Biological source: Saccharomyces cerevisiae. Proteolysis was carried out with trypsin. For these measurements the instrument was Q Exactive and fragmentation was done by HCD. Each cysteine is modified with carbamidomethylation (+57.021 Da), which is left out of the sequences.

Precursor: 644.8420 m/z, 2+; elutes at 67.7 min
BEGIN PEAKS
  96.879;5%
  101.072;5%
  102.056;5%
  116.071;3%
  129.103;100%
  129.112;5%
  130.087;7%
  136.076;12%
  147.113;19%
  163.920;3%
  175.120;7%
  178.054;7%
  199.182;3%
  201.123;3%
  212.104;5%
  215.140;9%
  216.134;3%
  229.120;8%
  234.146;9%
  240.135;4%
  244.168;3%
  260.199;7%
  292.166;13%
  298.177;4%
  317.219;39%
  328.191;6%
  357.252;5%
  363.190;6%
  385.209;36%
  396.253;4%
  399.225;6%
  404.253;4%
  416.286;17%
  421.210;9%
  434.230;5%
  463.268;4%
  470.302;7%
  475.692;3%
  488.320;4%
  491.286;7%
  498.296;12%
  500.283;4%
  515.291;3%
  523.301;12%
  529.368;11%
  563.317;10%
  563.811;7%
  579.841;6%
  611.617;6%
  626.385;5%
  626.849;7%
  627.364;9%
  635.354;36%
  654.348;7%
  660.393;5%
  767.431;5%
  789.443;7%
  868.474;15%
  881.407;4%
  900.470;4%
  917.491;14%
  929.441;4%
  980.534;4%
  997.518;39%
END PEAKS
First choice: YKETLYSGISK (confidence 99%)
Modifications: none; Molecular formula: C59H93N13O19; Monoisotopic mass: 1287.6711 Da; Precursor error: -1.3 ppm; Matched intensity: 41%; Protein match: Elongator complex protein 1 (IKI3, Q06706); Organism: Saccharomyces cerevisiae; Order taken from the database: G8-I9
Fragment ions: 102.056 (E immonium), 129.103 (y1-H2O), 130.087 (y1-NH3), 136.076 (Y immonium), 147.113 (y1), 216.134 (y2-H2O), 234.146 (y2), 292.166 (b2), 404.253 (y4), 421.210 (b3), 491.286 (y5), 563.317 (y10++), 654.348 (y6), 767.431 (y7), 868.474 (y8), 997.518 (y9)
Probably mixed in: ELKQELLASEK (2+), giving 363.190 (y3), 660.393 (y6), 789.443 (y7), 917.491 (y8)